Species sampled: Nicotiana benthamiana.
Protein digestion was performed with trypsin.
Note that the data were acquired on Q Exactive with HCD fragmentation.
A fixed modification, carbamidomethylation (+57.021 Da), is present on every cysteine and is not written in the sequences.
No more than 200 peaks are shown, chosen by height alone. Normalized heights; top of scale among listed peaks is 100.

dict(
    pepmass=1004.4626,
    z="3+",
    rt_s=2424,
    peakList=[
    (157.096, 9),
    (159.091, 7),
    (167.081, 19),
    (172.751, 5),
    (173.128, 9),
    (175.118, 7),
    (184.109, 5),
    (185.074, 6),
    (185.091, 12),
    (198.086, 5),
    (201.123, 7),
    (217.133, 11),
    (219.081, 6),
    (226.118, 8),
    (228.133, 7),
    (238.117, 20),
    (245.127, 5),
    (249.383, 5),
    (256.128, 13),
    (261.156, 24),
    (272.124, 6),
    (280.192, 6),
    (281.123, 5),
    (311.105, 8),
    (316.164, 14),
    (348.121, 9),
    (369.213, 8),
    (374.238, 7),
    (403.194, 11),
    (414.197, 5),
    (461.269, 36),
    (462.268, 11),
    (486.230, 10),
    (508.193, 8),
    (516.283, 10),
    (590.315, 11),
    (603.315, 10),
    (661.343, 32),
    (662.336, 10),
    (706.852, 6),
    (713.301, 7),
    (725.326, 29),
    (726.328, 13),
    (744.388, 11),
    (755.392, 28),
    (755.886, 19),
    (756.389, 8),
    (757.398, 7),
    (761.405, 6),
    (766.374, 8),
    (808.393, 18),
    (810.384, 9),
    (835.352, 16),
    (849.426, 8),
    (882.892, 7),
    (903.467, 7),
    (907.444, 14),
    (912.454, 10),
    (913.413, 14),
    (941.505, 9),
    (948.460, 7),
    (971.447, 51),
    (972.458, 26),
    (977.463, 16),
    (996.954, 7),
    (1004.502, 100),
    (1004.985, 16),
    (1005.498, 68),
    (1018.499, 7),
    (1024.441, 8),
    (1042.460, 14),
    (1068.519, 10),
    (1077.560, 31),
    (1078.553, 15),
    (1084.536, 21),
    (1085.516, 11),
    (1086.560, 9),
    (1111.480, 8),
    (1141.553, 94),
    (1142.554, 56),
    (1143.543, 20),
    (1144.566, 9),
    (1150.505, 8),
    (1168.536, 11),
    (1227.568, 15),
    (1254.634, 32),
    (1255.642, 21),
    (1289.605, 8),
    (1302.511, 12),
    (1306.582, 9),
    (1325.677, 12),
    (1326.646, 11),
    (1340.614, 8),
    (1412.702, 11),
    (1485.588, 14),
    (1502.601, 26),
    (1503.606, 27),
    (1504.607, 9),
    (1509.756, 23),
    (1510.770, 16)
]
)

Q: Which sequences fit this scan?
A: LSPFASYM[Oxidation]ESGDSNPSALGLYM[Oxidation]AESLNK [0.99]

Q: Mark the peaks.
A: 157.10 [internal SP-CO]; 167.08 [internal SP-H2O]; 173.13 [a2]; 185.09 [internal SP]; 201.12 [b2]; 217.13 [internal PF-CO]; 219.08 [internal M[Oxidation]A]; 228.13 [internal LN]; 238.12 [internal PSA-H2O]; 245.13 [internal PF]; 256.13 [internal PSA]; 261.16 [y2]; 311.11 [internal YM[Oxidation]]; 316.16 [internal PFA]; 348.12 [internal M[Oxidation]AE]; 369.21 [internal PSAL]; 374.24 [y3]; 403.19 [internal SPFA]; 461.27 [y4]; 462.27 [y4 iso1]; 486.23 [y8++]; 516.28 [b5]; 590.32 [y5]; 603.32 [b6]; 661.34 [y6]; 706.85 [y13++]; 744.39 [y7-CH4SO]; 755.39 [y14++]; 766.37 [b7]; 808.39 [y7]; 907.44 [y8-CH4SO]; 913.41 [b8]; 971.45 [y8]; 972.46 [y8 iso1]; 1024.44 [b9-H2O]; 1042.46 [b9]; 1077.56 [y10-CH4SO]; 1084.54 [y9]; 1111.48 [b10-H2O]; 1141.55 [y10]; 1142.55 [y10 iso1]; 1254.63 [y11]; 1255.64 [y11 iso1]; 1325.68 [y12]; 1412.70 [y13]; 1485.59 [b14-NH3]; 1502.60 [b14]; 1503.61 [b14 iso1]; 1504.61 [b14 iso2]; 1509.76 [y14]; 1510.77 [y14 iso1]

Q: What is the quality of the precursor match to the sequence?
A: The calculated m/z is 1004.4598, so the error is +2.8 ppm.